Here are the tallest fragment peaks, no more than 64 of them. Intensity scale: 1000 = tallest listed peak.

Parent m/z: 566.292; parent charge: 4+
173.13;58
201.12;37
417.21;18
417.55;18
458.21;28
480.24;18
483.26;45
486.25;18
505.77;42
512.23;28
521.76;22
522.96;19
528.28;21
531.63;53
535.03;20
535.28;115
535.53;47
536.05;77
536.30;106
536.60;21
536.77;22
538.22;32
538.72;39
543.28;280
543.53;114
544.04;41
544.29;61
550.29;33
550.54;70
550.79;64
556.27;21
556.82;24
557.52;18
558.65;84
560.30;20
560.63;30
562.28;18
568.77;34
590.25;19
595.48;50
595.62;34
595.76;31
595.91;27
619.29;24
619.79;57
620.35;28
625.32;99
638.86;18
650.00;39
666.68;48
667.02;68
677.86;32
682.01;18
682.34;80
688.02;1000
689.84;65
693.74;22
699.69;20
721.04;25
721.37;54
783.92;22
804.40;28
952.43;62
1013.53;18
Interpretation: TVNNVKDLELLM(ox)M(ox)HNRRF
P(correct): 99%
Chemical formula: C96H160N30O29S2
Calculated mass: 2261.1409 Da
Cleavages seen: 9 of 17
Ion assignments: 688.02 -> y16+++ | 625.32 -> y9++ | 550.54 -> prec-CH4SO++++ 13C | 689.84 -> y10++ | 550.79 -> prec-CH4SO++++ 13C2 | 173.13 -> a2 | 721.37 -> y17+++ 13C | 650.00 -> y15+++ | 201.12 -> b2 | 568.77 -> y8++ | 550.29 -> prec-CH4SO++++ | 620.35 -> b11++ | 512.23 -> y7++ | 721.04 -> y17+++ | 528.28 -> b5 | 699.69 -> b17+++ | 417.55 -> y9+++ 13C | 486.25 -> int KDLE | 417.21 -> y9+++ | 1013.53 -> b9

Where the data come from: Species sampled: Chlamydomonas reinhardtii. Sample details: run type: fraction series; strain: UTEX 90; material: whole-cell native extract; treatment: DSSO crosslinking (0.5 mM, 1 hour); extract: size exclusion chromatography fraction of native extract; fraction: SEC fraction 6. Protein cleavage by chymotrypsin. The instrument was Orbitrap Fusion Lumos, and the fragmentation method was CID.